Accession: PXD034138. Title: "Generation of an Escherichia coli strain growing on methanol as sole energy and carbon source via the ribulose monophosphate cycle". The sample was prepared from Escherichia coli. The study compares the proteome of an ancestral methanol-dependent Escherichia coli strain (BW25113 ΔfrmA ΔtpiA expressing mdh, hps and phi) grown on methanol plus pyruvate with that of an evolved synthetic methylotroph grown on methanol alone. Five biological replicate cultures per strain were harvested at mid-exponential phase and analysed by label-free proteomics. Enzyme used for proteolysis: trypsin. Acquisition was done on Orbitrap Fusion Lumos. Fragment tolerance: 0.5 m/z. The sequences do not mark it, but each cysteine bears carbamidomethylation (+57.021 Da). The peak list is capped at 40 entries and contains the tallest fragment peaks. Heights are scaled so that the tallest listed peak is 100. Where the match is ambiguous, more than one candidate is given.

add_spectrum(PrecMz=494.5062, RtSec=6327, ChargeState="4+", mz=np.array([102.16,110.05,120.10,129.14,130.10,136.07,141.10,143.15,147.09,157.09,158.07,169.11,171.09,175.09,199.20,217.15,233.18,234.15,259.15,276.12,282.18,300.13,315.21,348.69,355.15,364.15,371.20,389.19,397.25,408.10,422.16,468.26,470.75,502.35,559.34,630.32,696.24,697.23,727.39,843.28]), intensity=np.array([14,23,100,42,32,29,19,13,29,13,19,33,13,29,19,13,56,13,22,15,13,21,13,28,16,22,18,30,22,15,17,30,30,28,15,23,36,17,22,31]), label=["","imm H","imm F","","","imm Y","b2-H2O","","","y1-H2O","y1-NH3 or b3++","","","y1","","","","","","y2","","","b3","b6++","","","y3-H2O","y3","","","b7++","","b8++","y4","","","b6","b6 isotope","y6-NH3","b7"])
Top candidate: ASRHEDFPYQEILLTR
Assignment confidence: high
Formula: C88H135N25O27; Mass error: -0.1 ppm; Explained intensity: 52%; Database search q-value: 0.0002; Protein: Transcriptional repressor MprA (mprA, P0ACS1); Location: 16-31; Observed mass: 1973.996 Da; Order taken from the database: A1-R3, H4-D6, Y9-I12